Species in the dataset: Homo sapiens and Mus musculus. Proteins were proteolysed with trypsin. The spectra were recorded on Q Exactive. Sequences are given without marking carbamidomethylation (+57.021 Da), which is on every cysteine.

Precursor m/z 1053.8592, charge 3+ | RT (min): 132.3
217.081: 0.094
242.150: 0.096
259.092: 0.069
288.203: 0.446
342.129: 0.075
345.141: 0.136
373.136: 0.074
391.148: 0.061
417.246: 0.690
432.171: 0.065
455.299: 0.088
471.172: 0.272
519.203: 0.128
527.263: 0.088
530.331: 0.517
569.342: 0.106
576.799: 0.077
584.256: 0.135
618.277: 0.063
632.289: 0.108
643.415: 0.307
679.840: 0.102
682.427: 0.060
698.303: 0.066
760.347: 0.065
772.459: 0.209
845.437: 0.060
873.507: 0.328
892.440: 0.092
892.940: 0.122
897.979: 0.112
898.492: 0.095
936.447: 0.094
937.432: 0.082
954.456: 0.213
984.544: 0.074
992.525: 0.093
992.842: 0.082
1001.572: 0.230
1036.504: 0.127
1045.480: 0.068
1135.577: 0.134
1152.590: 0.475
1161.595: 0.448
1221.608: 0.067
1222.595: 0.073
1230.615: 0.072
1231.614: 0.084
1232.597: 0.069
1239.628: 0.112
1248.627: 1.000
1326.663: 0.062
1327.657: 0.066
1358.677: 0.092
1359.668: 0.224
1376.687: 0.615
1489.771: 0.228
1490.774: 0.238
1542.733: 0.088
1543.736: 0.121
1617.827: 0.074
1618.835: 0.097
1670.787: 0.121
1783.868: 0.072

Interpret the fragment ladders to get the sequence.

Neutral precursor mass: 3158.556 Da, from m/z 1053.8592 at charge 3+.

Beginning at water plus a proton (19.018), read the y ions from the C-terminus:
y2 288.203: +269.185 = a gap (could be L/I + R, in either order)
y3 417.246: +129.043 = E
y4 530.331: +113.085 = L/I
y5 643.415: +113.084 = L/I
y6 772.459: +129.044 = E
y7 873.507: +101.048 = T
y8 1001.572: +128.065 = Q
y9 1161.595: +160.023 = C(+57.02)
y10 1248.627: +87.032 = S
y11 1376.687: +128.060 = Q
y12 1489.771: +113.084 = L/I
y13 1617.827: +128.056 = Q
Final y -> MH+: 1541.74 = an unread stretch

With a proton (1.007) as the starting point, the b ladder from the N-terminus reads:
b(n) 342.129: +341.122 = an unread stretch
b(n) 471.172: +129.043 = E
b(n) 584.256: +113.084 = L/I
b(n) 698.303: +114.047 = N
b(n) 954.456: +256.153 = a gap (could be K + Q, in either order)
b(n) 1152.590: +198.134 = tentatively V + V
b(n) 1239.628: +87.038 = S
b(n) 1326.663: +87.035 = S
b(n) 1542.733: +216.070 = a gap (could be D + T, or E + S, in either order)
b(n) 1670.787: +128.054 = Q
b(n) 1783.868: +113.081 = L/I

These steps get as far as {341.122}ELN{256.153}{198.134}SS{216.070}QLQSCQTELLE{269.185}, leaving the gaps open. L is written for L/I.

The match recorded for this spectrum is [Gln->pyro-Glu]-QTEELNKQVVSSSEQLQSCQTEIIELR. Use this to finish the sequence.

341.122: [Gln->pyro-Glu]-QTE, 341.122 by calculation
256.153: KQ, 256.154 by calculation
198.134: VV, 198.137 by calculation
216.070: SE, 216.075 by calculation
269.185: LR, 269.185 by calculation
Whole peptide: calculated 3158.540 Da, measured 3158.556.

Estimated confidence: 99%
Interpreted peaks: 217.081 int(SE), 242.150 int(QL), 259.092 int(EE), 288.203 y2, 342.129 b3, 345.141 int(SEQ), 391.148 int(SSSE), 417.246 y3, 432.171 int(SSEQ), 455.299 int(KQVV), 471.172 b4, 527.263 b9^2, 530.331 y4, 576.799 b10^2, 584.256 b5, 643.415 y5, 679.840 y11-H2O^2, 698.303 b6, 772.459 y6, 873.507 y7, 892.440 b16^2, 892.940 b16^2 isotope, 936.447 b8-H2O, 937.432 b8-NH3, 954.456 b8, 984.544 y8-NH3, 1001.572 y8, 1036.504 b9-NH3, 1152.590 b10, 1161.595 y9, 1221.608 b11-H2O, 1222.595 b11-NH3, 1230.615 y10-H2O, 1231.614 y10-H2O isotope, 1239.628 b11, 1248.627 y10, 1326.663 b12, 1327.657 b12 isotope, 1358.677 y11-H2O, 1359.668 y11-NH3, 1376.687 y11, 1489.771 y12, 1490.774 y12 isotope, 1542.733 b14, 1543.736 b14 isotope, 1617.827 y13, 1618.835 y13 isotope, 1670.787 b15, 1783.868 b16